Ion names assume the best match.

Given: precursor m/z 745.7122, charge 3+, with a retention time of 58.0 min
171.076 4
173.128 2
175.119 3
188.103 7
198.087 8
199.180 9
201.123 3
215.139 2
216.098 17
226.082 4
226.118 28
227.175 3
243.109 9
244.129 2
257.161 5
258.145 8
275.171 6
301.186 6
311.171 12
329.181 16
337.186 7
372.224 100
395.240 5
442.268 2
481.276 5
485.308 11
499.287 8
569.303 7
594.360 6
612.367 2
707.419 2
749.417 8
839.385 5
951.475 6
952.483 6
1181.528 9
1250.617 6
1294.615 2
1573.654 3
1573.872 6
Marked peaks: 275.171 [y2] | 372.224 [y3] | 485.308 [y4] | 749.417 [y6] | 951.475 [y8] | 1181.528 [y10] | 1294.615 [y11] | 216.098 [b2] | 329.181 [b3] | 442.268 [b4] | 499.287 [b5] | 612.367 [b6] | 257.161 [y2-H2O] | 258.145 [y2-NH3] | 198.087 [b2-H2O] | 311.171 [b3-H2O] | 481.276 [b5-H2O] | 594.360 [b6-H2O] | 188.103 [a2] | 301.186 [a3] | 173.128 [internal SL-CO] | 199.180 [internal LI-CO] | 201.123 [internal SL] | 215.139 [internal TL] | 226.118 [internal PQ] | 227.175 [internal LI] | 243.109 [internal NQ] | 952.483 [y8 iso1]
Potential peptides:
1) NTLIGINQSLDDSDTYIPQK | near certain, 99%
Calculated mass: 2234.1067 Da; Matched intensity: 85%; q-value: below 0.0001; Order taken from the database: N1-T2, N7-S9, S13-D14, T15-Y16, Q19-K20

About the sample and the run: The analysed material came from Schistosoma mansoni. Sample details: material: esophageal fragment; time: adult, 45 days after mouse infection. Cleavage enzyme: trypsin.